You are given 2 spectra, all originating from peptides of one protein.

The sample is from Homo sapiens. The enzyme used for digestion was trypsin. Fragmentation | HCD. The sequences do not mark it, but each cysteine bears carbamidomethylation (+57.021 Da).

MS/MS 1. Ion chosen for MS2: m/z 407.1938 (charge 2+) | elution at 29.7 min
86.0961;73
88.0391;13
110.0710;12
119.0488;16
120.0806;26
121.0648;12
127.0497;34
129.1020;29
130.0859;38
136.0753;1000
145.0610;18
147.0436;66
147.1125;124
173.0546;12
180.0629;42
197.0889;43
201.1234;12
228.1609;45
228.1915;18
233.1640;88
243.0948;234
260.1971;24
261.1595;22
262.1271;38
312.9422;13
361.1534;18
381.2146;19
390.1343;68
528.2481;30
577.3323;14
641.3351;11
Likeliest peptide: GDLM(ox)AYK - confident, 98%
Matched peaks:
86.0961;73 [L/I immonium]
88.0391;13 [D immonium]
110.0710;12 [unassigned]
119.0488;16 [unassigned]
120.0806;26 [unassigned]
121.0648;12 [unassigned]
127.0497;34 [unassigned]
129.1020;29 [y1-H2O]
130.0859;38 [y1-NH3]
136.0753;1000 [Y immonium]
145.0610;18 [a2]
147.0436;66 [unassigned]
147.1125;124 [y1]
173.0546;12 [b2]
180.0629;42 [unassigned]
197.0889;43 [unassigned]
201.1234;12 [unassigned]
228.1609;45 [unassigned]
228.1915;18 [unassigned]
233.1640;88 [unassigned]
243.0948;234 [unassigned]
260.1971;24 [unassigned]
261.1595;22 [unassigned]
262.1271;38 [unassigned]
312.9422;13 [unassigned]
361.1534;18 [unassigned]
381.2146;19 [y3]
390.1343;68 [unassigned]
528.2481;30 [y4]
577.3323;14 [y5-CH4SO]
641.3351;11 [y5]

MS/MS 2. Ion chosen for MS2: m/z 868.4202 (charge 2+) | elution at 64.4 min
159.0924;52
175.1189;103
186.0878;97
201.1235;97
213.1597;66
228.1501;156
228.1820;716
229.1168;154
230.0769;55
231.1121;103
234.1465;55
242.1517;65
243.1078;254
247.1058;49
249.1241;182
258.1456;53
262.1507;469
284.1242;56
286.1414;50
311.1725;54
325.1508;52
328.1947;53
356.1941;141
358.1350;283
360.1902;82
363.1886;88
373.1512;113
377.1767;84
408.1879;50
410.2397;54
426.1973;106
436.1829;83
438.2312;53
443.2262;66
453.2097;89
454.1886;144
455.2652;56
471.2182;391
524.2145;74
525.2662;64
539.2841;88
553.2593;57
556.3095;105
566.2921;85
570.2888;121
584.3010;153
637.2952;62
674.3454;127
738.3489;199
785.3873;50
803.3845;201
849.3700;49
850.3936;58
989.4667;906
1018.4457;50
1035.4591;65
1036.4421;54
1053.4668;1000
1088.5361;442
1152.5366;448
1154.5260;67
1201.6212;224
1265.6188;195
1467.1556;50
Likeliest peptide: LDGGQLVWETLM(ox)DSR - confident, 99%
Matched peaks:
159.0924;52 [W immonium]
175.1189;103 [y1]
186.0878;97 [int(GQ)]
201.1235;97 [a2]
213.1597;66 [int(LV)]
228.1501;156 [unassigned]
228.1820;716 [unassigned]
229.1168;154 [b2]
230.0769;55 [int(DGG)]
231.1121;103 [unassigned]
234.1465;55 [unassigned]
242.1517;65 [int(QL)]
243.1078;254 [int(GGQ)]
247.1058;49 [unassigned]
249.1241;182 [unassigned]
258.1456;53 [a3]
262.1507;469 [y2]
284.1242;56 [unassigned]
286.1414;50 [b3]
311.1725;54 [unassigned]
325.1508;52 [b4-H2O]
328.1947;53 [unassigned]
356.1941;141 [int(GGQL)]
358.1350;283 [int(DGGQ)]
360.1902;82 [unassigned]
363.1886;88 [unassigned]
373.1512;113 [unassigned]
377.1767;84 [y3]
408.1879;50 [unassigned]
410.2397;54 [unassigned]
426.1973;106 [unassigned]
436.1829;83 [unassigned]
438.2312;53 [unassigned]
443.2262;66 [a5]
453.2097;89 [b5-H2O]
454.1886;144 [b5-NH3]
455.2652;56 [unassigned]
471.2182;391 [b5]
524.2145;74 [y4]
525.2662;64 [unassigned]
539.2841;88 [unassigned]
553.2593;57 [unassigned]
556.3095;105 [a6]
566.2921;85 [b6-H2O]
570.2888;121 [unassigned]
584.3010;153 [b6]
637.2952;62 [y5]
674.3454;127 [y6-CH4SO]
738.3489;199 [y6]
785.3873;50 [unassigned]
803.3845;201 [y7-CH4SO]
849.3700;49 [y7-H2O]
850.3936;58 [unassigned]
989.4667;906 [y8-CH4SO]
1018.4457;50 [unassigned]
1035.4591;65 [y8-H2O]
1036.4421;54 [y8-NH3]
1053.4668;1000 [y8]
1088.5361;442 [y9-CH4SO]
1152.5366;448 [y9]
1154.5260;67 [unassigned]
1201.6212;224 [y10-CH4SO]
1265.6188;195 [y10]
1467.1556;50 [unassigned]

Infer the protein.
Multiple epidermal growth factor-like domains protein 8 (MEGF8, Q7Z7M0).